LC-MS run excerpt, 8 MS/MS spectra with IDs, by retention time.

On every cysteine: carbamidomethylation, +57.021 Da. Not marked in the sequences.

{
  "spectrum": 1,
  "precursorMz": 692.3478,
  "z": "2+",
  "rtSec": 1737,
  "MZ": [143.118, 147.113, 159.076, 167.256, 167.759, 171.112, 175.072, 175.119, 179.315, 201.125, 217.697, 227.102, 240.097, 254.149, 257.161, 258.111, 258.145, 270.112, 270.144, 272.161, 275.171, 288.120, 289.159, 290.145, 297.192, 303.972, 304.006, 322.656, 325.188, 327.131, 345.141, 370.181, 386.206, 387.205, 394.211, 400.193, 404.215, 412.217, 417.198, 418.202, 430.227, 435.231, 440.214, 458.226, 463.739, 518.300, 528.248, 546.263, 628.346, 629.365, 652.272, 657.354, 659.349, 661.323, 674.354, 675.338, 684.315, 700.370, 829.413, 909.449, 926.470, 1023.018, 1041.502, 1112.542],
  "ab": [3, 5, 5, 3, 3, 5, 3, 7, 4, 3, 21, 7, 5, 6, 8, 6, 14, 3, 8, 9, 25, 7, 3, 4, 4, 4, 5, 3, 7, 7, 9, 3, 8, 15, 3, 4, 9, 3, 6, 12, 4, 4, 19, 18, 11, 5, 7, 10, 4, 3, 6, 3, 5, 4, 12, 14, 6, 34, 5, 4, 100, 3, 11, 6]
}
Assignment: LGTADPEPSNGAVR
Reliability: 0.99
Modifications: none
Peak identities: {"a2": 143.118, "internal GT": 159.076, "b2": 171.112, "y1": 175.119, "internal PE": 227.102, "b3-H2O": 254.149, "y2-NH3": 257.161, "b3": 272.161, "internal TAD": 288.120, "b4-H2O": 325.188, "internal GTAD": 345.141, "a5": 430.227, "b5-H2O": 440.214, "b5": 458.226, "y9²⁺": 463.739, "b7": 684.315, "y7": 700.370, "y8": 829.413, "y9-NH3": 909.449, "y9": 926.470, "y10": 1041.502, "y11": 1112.542}

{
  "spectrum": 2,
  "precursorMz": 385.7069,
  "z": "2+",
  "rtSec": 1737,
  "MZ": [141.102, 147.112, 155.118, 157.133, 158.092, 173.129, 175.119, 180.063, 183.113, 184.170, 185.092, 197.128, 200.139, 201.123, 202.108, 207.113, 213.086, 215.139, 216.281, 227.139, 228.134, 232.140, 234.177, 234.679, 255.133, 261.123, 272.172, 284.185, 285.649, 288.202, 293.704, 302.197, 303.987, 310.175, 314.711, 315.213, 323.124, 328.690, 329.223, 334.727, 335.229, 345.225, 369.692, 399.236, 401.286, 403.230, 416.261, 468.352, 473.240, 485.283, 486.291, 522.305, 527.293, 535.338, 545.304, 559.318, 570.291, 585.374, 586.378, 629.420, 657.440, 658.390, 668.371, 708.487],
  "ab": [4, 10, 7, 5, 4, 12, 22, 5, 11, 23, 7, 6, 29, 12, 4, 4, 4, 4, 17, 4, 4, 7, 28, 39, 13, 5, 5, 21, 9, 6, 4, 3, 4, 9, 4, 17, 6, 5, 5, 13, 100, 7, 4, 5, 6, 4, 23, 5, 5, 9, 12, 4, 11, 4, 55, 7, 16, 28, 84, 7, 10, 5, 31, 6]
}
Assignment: SLPDPNK
Reliability: 0.85
Modifications: none
Peak identities: {"y1": 147.112, "a2": 173.129, "b2-H2O": 183.113, "b2": 201.123, "y5²⁺": 285.649, "y4": 473.240, "y5": 570.291}

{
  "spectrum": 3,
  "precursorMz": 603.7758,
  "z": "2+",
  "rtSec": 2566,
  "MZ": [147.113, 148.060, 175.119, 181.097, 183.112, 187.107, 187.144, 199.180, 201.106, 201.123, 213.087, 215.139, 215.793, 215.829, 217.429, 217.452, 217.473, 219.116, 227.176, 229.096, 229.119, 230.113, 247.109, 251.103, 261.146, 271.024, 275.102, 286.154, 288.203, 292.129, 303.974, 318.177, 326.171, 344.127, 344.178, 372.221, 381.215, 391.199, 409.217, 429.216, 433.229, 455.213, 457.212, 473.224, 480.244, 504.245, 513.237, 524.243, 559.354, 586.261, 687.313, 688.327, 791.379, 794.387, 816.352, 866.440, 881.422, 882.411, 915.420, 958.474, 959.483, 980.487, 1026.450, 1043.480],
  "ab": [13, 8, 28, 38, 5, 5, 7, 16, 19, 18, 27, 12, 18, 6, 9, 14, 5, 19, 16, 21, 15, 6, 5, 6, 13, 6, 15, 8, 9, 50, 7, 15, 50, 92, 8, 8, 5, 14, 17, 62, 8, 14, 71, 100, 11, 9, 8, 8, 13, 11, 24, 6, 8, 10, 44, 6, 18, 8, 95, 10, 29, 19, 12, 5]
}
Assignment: YQVEYDAYR
Reliability: 0.99
Modifications: none
Peak identities: {"y1": 175.119, "b2-NH3": 275.102, "b2": 292.129, "b3": 391.199, "y3": 409.217, "y8-H2O²⁺": 513.237, "y4": 524.243, "y5": 687.313, "y6": 816.352, "y7": 915.420, "y8-NH3": 1026.450, "y8": 1043.480}

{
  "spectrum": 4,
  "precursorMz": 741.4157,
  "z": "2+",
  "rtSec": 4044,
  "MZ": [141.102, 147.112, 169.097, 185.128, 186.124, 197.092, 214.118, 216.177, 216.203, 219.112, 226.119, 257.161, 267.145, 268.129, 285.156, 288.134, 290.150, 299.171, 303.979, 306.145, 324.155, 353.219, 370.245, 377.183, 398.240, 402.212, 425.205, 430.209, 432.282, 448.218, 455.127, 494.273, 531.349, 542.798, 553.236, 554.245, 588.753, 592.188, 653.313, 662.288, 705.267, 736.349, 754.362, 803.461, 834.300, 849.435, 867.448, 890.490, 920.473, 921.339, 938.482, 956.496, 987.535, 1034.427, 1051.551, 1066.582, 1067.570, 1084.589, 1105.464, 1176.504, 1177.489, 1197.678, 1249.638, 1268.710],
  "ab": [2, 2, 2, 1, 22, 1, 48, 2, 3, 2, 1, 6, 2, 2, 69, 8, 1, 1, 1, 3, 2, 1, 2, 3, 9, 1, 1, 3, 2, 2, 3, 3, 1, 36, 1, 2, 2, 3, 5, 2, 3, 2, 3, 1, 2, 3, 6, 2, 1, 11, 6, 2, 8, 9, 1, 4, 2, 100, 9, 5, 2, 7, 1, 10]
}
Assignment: NVALPPETEVTLAK
Reliability: 0.99
Modifications: none
Peak identities: {"y1": 147.112, "internal AL": 185.128, "a2": 186.124, "b2-NH3": 197.092, "b2": 214.118, "a3": 257.161, "b3-H2O": 267.145, "b3-NH3": 268.129, "b3": 285.156, "internal PPE-H2O": 306.145, "internal PPE": 324.155, "a4": 370.245, "b4": 398.240, "internal PPET": 425.205, "y4": 432.282, "y9²⁺": 494.273, "y5": 531.349, "y10²⁺": 542.798, "internal PPETE": 554.245, "internal PPETEV": 653.313, "y8": 890.490, "y9": 987.535, "y10-H2O": 1066.582, "y10-NH3": 1067.570, "y10": 1084.589, "y11": 1197.678, "y12": 1268.710}

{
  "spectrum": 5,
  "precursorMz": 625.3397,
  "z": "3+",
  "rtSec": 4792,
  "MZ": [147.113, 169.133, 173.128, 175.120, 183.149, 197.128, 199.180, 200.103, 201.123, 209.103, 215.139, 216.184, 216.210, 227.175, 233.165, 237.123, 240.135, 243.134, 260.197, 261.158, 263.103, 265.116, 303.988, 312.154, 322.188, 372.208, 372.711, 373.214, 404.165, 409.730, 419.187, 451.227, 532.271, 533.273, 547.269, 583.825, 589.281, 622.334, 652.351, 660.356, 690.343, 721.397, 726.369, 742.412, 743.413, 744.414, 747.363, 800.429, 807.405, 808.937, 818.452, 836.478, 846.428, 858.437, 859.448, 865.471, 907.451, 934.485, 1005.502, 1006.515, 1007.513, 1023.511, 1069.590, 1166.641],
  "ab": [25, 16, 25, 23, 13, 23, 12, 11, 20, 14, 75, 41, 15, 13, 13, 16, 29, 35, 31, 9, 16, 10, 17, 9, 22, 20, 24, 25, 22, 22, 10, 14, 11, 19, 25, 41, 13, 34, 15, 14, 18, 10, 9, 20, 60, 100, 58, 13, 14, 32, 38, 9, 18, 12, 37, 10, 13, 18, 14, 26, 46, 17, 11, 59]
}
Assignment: GSLELAHPPIAQLGDDLK
Reliability: 0.99
Modifications: none
Peak identities: {"y1": 147.113, "b3-H2O": 240.135, "y2": 260.197, "internal LAH": 322.188, "internal ELAH": 451.227, "y5": 547.269, "y11²⁺": 583.825, "y12²⁺": 652.351, "y6": 660.356, "y14²⁺": 744.414, "y15-NH3²⁺": 800.429, "y15²⁺": 808.937, "y8": 859.448, "y16²⁺": 865.471, "y10": 1069.590, "y11": 1166.641}

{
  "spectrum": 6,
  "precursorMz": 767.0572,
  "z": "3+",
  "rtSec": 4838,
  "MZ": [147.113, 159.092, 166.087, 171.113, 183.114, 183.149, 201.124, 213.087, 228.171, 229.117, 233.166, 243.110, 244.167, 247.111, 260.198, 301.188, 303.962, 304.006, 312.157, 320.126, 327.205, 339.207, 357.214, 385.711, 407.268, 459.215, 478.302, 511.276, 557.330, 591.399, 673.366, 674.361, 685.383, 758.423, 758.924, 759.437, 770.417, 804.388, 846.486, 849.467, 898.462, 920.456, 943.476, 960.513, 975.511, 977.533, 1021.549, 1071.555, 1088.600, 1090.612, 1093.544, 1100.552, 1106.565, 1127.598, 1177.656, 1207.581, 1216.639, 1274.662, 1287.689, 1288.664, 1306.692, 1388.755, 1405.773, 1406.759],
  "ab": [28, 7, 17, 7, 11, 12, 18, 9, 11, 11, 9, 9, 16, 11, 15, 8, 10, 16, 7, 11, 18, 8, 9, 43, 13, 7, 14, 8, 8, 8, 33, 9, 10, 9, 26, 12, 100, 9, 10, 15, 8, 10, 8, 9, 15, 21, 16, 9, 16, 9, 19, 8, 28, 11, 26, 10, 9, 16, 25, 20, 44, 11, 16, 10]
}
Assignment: LSEEPTFLAVAENQPPGTSVGR
Reliability: 0.90
Modifications: none
Peak identities: {"b2-H2O": 183.114, "b2": 201.124, "b3-H2O": 312.157, "y8²⁺": 385.711, "b4": 459.215, "y7": 673.366, "y8": 770.417, "b7": 804.388, "y9": 898.462, "y21²⁺": 1093.544}
Looks chimeric with: KVESLQEEIAFLK [z=2] - y1 147.113, b2 228.171, y2 260.198, b3 357.214, y3 407.268, y4 478.302, b5 557.330, b8 943.476, y8 977.533, y9 1090.612, b10 1127.598, y10 1177.656, b11 1274.662, y11 1306.692

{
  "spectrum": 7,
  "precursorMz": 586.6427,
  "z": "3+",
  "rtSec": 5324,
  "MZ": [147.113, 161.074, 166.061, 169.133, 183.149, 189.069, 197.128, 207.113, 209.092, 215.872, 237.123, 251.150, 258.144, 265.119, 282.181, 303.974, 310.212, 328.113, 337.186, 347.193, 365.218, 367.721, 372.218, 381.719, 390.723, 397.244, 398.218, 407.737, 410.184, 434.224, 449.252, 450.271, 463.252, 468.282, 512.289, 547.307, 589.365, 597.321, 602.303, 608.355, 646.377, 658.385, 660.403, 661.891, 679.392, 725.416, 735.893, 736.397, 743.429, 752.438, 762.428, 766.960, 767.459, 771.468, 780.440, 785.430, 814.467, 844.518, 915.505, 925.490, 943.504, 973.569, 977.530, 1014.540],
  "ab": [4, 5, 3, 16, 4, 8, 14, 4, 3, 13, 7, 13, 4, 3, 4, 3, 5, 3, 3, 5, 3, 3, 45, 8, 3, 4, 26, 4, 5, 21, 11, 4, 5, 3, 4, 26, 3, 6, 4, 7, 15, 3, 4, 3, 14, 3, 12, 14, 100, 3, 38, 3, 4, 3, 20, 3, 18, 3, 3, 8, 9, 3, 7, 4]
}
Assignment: GMVPDDAVEALAGSLGKK
Reliability: 0.90
Modifications: none
Peak identities: {"y1": 147.113, "a2": 161.074, "b2": 189.069, "y6": 589.365, "y7": 660.403, "y15²⁺": 735.893, "y15²⁺ M+1": 736.397, "y16²⁺": 785.430, "y9": 844.518, "y10": 973.569}
Looks chimeric with: IHFPLATYAPVISAEK [z=3] - b2 251.150, y3 347.193, b3 398.218, y4 434.224, y5 547.307, b5 608.355, y6 646.377, b6 679.392, y7 743.429, b7 780.440, y8 814.467, b8 943.504, y9 977.530, b9 1014.540

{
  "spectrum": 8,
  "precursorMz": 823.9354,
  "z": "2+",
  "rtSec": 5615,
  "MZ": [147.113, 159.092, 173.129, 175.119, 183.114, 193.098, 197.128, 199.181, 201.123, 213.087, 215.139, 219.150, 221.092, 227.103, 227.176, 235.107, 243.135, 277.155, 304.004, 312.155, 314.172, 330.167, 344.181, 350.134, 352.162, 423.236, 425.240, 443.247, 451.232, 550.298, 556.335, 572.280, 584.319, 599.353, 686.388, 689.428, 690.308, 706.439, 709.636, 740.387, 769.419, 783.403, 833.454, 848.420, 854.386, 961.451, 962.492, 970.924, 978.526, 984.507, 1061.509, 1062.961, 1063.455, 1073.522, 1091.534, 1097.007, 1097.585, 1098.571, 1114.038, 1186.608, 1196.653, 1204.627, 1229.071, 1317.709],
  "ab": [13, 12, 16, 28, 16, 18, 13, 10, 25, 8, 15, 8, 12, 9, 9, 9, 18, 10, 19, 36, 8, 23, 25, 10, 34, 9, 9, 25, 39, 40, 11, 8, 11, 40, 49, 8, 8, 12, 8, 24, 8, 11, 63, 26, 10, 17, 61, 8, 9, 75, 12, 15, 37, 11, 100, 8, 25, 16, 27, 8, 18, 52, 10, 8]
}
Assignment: VTELLEEFSPVVER
Reliability: 0.99
Modifications: none
Peak identities: {"a2": 173.129, "y1": 175.119, "b2-H2O": 183.114, "internal PV": 197.128, "internal LL-CO": 199.181, "b2": 201.123, "internal EL-CO": 215.139, "internal LL": 227.176, "internal FS": 235.107, "internal EL": 243.135, "b3-H2O": 312.155, "b3": 330.167, "internal TEL": 344.181, "b4-H2O": 425.240, "b4": 443.247, "b5": 556.335, "y5": 599.353, "y6": 686.388, "y7": 833.454, "y8": 962.492, "y9-H2O": 1073.522, "y9": 1091.534, "y10-H2O": 1186.608, "y10": 1204.627, "y11": 1317.709}

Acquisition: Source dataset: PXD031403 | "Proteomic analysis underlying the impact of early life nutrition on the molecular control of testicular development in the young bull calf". Derived from Bos taurus. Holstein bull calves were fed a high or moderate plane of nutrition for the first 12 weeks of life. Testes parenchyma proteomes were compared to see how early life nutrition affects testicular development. Testis tissue homogenized, digested with PreOmics iST kit; label-free DDA on Q Exactive HF-X with M-Class UPLC, C18 column, 85 min gradient. Recorded for this sample: material: testes parenchyma. The peptides come from proteins digested with trypsin. Ions fragmented via HCD.